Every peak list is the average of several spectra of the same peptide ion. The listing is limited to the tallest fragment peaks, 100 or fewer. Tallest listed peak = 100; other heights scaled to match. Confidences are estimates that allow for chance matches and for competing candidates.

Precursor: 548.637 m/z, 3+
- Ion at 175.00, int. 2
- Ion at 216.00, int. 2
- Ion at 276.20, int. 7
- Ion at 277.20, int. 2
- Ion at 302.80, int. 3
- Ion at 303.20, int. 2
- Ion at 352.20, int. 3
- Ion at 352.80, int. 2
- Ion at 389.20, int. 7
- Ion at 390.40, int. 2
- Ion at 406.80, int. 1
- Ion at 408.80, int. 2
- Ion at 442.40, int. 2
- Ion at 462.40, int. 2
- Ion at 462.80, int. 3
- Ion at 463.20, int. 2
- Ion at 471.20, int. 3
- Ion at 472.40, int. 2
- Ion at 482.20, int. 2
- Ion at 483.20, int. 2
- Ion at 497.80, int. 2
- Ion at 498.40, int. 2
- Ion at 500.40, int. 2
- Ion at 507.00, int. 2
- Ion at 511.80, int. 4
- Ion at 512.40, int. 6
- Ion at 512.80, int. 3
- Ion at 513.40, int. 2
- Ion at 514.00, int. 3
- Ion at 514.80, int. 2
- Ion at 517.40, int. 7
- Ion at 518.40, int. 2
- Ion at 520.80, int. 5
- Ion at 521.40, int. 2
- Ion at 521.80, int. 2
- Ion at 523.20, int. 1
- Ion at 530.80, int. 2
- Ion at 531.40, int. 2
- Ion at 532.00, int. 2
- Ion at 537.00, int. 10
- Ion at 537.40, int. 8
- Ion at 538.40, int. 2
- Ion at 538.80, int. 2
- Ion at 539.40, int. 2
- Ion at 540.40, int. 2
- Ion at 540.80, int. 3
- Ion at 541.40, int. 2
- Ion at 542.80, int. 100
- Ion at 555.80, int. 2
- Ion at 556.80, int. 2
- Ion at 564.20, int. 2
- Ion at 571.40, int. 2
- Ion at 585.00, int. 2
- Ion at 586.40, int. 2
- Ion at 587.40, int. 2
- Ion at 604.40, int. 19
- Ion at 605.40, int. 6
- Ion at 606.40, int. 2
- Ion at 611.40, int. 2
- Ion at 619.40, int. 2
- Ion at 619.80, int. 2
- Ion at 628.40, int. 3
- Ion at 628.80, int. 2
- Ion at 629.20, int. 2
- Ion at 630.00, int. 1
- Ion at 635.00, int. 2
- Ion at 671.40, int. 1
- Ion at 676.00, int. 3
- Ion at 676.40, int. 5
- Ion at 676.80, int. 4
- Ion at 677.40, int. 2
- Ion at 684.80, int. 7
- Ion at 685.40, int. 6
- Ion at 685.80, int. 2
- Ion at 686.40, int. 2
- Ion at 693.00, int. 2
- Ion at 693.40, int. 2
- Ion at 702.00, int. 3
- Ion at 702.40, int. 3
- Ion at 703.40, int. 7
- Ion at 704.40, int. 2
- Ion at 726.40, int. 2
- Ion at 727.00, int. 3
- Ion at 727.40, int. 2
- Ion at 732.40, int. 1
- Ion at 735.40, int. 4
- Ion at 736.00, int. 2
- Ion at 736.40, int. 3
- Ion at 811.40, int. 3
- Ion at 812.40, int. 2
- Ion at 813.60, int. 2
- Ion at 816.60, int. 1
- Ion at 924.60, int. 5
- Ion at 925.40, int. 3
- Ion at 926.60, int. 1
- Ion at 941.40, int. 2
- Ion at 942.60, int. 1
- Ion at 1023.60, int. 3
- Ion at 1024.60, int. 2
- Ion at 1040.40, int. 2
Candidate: QLEEKEALVSQLTR
How sure: almost certain, 99%
Mods: none
Formula: C70H122N20O25
Intensity explained: 44%
Bond coverage: 7 of 13
Peak identities: 276.20 (y2), 389.20 (y3), 390.40 (y3 M+1), 517.40 (y4), 518.40 (y4 M+1), 520.80 (b9 2+), 542.80 (p-H2O 3+), 604.40 (y5), 605.40 (y5 M+1), 702.00 (y12 2+), 703.40 (y6), 704.40 (y6 M+1), 735.40 (b13 2+)

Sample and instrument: Species: Danio rerio. The method of fragmentation was CID. Low-resolution MS/MS; allow 0.5 m/z on fragment masses.